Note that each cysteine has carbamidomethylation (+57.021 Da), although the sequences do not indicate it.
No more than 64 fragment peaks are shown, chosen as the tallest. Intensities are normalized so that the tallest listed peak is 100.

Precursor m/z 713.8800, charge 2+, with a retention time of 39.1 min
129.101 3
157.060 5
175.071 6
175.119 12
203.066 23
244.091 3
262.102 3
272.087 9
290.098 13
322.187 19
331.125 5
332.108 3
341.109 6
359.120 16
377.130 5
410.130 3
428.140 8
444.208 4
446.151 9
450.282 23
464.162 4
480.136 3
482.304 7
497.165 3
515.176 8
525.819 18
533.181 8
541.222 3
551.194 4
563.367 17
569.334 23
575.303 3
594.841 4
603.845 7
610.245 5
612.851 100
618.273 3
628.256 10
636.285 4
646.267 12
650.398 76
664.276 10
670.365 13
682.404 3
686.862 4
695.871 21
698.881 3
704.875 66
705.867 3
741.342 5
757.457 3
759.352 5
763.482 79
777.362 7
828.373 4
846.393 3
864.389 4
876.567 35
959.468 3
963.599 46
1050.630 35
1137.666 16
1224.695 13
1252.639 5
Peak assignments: y1 (175.12) | y2 (322.19) | y3 (450.28) | y4 (563.37) | y5 (650.40) | y6 (763.48) | y7 (876.57) | y8 (963.60) | y8++ (482.30) | y9 (1050.63) | y9++ (525.82) | y10 (1137.67) | y10++ (569.33) | y11 (1224.70) | y11++ (612.85) | y12++ (670.37) | b2 (203.07) | b3 (290.10) | b4 (377.13) | b5 (464.16) | b6 (551.19) | b7 (664.28) | b8 (777.36) | b9 (864.39) | b12 (1252.64) | y11-H2O++ (603.85) | b3-H2O (272.09) | b4-H2O (359.12) | b5-H2O (446.15) | b6-H2O (533.18) | b7-H2O (646.27) | b8-H2O (759.35) | b10-H2O (959.47) | a2 (175.07) | a3 (262.10) | a7 (636.29) | precursor-H2O++ (704.88)
Hits:
1) SDSSSSLLSLKFR [very strong]
Modified residues: none
Formula: C61H103N17O22
Theoretical neutral mass: 1425.7464 Da
Share of listed intensity explained: 85%

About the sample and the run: Fragmentation: HCD. The sample consists of synthetic peptides.